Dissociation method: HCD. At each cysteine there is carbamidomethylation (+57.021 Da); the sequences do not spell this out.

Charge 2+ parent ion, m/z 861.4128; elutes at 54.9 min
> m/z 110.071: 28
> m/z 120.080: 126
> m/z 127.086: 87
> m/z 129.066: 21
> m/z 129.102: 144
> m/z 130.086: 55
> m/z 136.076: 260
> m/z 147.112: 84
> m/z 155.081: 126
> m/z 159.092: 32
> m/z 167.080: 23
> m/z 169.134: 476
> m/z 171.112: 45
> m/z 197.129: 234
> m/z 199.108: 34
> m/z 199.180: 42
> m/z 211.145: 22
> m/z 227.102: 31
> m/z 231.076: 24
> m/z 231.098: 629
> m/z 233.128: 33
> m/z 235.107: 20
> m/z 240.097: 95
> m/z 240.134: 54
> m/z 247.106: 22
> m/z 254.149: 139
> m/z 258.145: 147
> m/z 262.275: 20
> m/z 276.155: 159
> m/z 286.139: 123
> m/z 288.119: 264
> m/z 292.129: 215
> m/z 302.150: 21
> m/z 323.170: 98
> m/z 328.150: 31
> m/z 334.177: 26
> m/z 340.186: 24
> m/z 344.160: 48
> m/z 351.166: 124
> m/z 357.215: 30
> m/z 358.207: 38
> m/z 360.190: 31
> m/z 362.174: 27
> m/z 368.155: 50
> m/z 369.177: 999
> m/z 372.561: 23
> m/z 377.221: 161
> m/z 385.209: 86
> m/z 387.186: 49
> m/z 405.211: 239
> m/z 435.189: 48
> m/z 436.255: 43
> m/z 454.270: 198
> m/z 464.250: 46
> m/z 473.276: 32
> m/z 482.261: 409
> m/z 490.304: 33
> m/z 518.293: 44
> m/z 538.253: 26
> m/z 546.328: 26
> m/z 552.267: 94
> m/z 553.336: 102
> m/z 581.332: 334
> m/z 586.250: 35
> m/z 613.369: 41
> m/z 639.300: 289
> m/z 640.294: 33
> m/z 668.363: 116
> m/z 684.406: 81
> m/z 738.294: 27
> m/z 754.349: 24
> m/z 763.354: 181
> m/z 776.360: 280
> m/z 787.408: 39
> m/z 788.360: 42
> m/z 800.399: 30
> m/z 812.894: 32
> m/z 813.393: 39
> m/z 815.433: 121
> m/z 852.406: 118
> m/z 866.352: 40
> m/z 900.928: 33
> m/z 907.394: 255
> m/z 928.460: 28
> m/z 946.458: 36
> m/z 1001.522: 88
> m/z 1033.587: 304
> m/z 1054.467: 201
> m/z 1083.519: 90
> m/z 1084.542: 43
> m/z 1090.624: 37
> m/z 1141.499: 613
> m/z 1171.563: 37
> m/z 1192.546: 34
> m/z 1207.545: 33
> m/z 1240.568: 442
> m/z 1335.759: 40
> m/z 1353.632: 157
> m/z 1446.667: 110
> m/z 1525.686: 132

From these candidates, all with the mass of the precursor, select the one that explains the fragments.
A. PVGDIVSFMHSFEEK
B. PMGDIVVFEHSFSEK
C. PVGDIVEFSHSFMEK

The answer is A. Matching b and y ions: 24 for A, 5 for B and 15 for C.

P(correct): 0.99
Explained peaks:
ion	m/z
Imm-H	110.071
Imm-F	120.080
y1-H2O	129.102
y1-NH3	130.086
y1	147.112
a2	169.134
b2	197.129
int(SF)	235.107
b3	254.149
y2-H2O	258.145
y2	276.155
int(GDI)	286.139
int(VSF)	334.177
b4-H2O	351.166
b4	369.177
int(VGDI)	385.209
y3-H2O	387.186
a5	454.270
b5-H2O	464.250
b5	482.261
y4	552.267
a6	553.336
b6	581.332
y5	639.300
b7	668.363
y13-H2O++	754.349
y13++	763.354
y6	776.360
b14++	788.360
y14++	812.894
y14++ isotope	813.393
b8	815.433
precursor-H2O++	852.406
y7	907.394
b9-H2O	928.460
b9	946.458
y8	1054.467
b10	1083.519
y9	1141.499
y10	1240.568
y11	1353.632
b13	1446.667
y13	1525.686